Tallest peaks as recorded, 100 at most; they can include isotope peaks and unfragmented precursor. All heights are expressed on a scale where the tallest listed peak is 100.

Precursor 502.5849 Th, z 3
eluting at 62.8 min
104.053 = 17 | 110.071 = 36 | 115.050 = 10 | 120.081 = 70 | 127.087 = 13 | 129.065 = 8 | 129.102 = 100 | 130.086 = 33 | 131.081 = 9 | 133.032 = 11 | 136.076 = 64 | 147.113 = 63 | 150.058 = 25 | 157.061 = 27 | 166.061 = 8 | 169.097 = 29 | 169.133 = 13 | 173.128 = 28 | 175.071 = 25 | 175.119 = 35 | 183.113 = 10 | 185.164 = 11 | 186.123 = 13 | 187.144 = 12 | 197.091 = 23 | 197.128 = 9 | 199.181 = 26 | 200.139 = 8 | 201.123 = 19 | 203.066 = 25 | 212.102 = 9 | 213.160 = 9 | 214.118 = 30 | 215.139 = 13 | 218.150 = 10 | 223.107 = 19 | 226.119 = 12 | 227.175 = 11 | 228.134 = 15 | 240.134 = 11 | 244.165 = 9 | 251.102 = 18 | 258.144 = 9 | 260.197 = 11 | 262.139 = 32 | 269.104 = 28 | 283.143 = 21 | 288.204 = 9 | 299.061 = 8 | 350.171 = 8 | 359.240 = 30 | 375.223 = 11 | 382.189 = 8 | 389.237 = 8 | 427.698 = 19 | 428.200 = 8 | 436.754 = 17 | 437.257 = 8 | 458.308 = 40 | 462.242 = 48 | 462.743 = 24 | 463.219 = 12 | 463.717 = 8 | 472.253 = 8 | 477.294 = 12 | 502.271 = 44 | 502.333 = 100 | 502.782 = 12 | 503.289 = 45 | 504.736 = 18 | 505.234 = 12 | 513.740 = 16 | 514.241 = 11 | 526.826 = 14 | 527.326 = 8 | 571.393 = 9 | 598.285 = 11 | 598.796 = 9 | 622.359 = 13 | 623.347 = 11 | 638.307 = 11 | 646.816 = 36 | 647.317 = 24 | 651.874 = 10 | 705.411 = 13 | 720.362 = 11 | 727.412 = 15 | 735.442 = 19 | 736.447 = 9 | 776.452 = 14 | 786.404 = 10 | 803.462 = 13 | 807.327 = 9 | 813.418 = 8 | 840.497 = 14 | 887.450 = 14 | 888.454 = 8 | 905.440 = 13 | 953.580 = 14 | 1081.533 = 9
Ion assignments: y1 at 147.11; y2 at 262.14; y3 at 375.22; y6 at 786.40; y7 at 887.45; y9 at 1081.53; y10 2+ at 598.29; y11 2+ at 646.82; b2 at 214.12; y1-H2O at 129.10; y1-NH3 at 130.09; y11-NH3 2+ at 638.31; b2-NH3 at 197.09; a2 at 186.12; immonium H at 110.07; immonium F at 120.08; immonium Y at 136.08; y11 2+ isotope at 647.32; y7 isotope at 888.45
Possible identities: {"VNPNGHTYTFIDK": 0.99}
PTMs: none | Chemical formula: C68H100N18O21 | Calculated mass: 1504.7310 Da | Share of listed intensity explained: 31% | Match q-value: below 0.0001 | Protein: Melanoma-associated antigen B2 (MAGEB2, O15479) | Order taken from the database: V1-N2, G5-H6, Y8-F10

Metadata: Organisms in this study: Homo sapiens and Mus musculus. Proteolysis was carried out with trypsin. Recorded on Q Exactive.